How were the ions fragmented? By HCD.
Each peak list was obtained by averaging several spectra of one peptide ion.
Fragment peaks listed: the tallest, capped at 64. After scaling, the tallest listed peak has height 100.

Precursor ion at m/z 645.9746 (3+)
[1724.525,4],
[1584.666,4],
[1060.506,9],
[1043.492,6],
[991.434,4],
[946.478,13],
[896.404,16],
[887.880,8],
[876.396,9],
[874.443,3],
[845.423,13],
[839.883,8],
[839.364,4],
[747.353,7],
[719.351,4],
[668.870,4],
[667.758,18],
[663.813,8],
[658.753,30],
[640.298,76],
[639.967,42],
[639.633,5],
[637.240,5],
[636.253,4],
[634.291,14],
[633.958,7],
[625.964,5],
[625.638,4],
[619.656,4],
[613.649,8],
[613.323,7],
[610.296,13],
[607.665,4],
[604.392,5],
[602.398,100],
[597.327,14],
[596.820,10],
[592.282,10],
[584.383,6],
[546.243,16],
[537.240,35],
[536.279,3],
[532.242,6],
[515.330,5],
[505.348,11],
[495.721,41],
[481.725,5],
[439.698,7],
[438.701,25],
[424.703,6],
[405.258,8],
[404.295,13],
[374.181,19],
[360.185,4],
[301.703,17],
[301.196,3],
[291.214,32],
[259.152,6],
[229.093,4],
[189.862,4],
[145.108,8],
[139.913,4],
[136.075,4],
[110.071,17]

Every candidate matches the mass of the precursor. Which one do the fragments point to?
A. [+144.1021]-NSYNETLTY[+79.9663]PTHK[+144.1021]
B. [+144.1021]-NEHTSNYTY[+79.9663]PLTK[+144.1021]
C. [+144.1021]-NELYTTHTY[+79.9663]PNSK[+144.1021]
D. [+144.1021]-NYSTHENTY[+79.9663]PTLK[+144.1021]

D
b and y ions with a match: 3 for A, 11 for B, 3 for C and 18 for D.

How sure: 99%
Assignments:
| m/z | ion |
|---|---|
| 291.21 | y1 |
| 404.30 | y2 |
| 505.35 | y3 |
| 602.40 | y4 |
| 301.70 | y4(2+) |
| 845.42 | y5 |
| 946.48 | y6 |
| 1060.51 | y7 |
| 663.81 | y9(2+) |
| 259.15 | b1 |
| 610.30 | b4 |
| 747.35 | b5 |
| 374.18 | b5(2+) |
| 876.40 | b6 |
| 438.70 | b6(2+) |
| 495.72 | b7(2+) |
| 546.24 | b8(2+) |
| 667.76 | b9(2+) |
| 584.38 | y4-H2O |
| 1043.49 | y7-NH3 |
| 592.28 | b4-H2O |
| 537.24 | b8-H2O(2+) |
| 658.75 | b9-H2O(2+) |
| 719.35 | a5 |
| 613.32 | prec-H3PO4(3+) |
| 639.97 | prec-H2O(3+) |
| 640.30 | prec-NH3(3+) |
| 110.07 | H immonium |
| 136.08 | Y immonium |
| 145.11 | tag ion |
| 613.65 | prec-H3PO4(3+)+i |